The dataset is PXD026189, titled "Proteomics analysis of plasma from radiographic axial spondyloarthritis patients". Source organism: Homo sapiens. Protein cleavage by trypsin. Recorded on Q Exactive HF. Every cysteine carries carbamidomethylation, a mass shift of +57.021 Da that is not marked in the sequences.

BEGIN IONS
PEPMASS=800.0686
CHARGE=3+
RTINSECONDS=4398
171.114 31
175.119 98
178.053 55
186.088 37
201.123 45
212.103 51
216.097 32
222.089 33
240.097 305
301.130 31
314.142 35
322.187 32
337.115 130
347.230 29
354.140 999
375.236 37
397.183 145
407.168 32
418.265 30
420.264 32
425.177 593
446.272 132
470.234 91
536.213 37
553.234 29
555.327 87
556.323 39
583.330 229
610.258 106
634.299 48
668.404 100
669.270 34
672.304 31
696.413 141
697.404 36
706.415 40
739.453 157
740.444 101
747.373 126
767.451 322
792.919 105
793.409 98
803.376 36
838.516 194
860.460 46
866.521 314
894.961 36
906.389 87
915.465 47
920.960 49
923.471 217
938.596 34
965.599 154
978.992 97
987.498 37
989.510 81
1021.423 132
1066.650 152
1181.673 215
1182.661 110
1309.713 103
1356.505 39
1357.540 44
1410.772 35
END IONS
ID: (pyro)-QQNAQGGFSSTQDTVVALHALSR, 90%
Modifications: cyclisation to pyroglutamate on the N-terminus
Monoisotopic mass: 2397.1673 Da
Explained intensity: 70%
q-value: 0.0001
From protein: Pregnancy zone protein (PZP, P20742)
Location: 1247-1269
Taxon: Homo sapiens
Measured neutral mass: 2397.184 Da
Residues whose order the peaks leave open: Q1-Q2, G7-F8, L21-S22
Assignments: {"175.12": "y1", "375.24": "y3", "446.27": "y4", "583.33": "y5", "696.41": "y6", "767.45": "y7", "866.52": "y8", "965.60": "y9", "1066.65": "y10", "1181.67": "y11", "1309.71": "y12", "1410.77": "y13", "792.92": "y15++", "894.96": "y17++", "923.47": "y18++", "987.50": "y19++", "240.10": "b2", "354.14": "b3", "425.18": "b4", "553.23": "b5", "610.26": "b6", "978.99": "y19-NH3++", "222.09": "b2-H2O", "337.12": "b3-NH3", "407.17": "b4-H2O", "536.21": "b5-NH3", "212.10": "a2", "397.18": "a4", "171.11": "int. VA", "186.09": "int. NA", "201.12": "int. TV", "322.19": "int. ALH"}
Likely also present: HYYIGIIETTWDYASDHGEK, charge 3, m/z 800.04; its peaks: b2 301.13, y4 470.23, b5 634.30, b7 860.46, y8 906.39, b8 989.51, y9 1021.42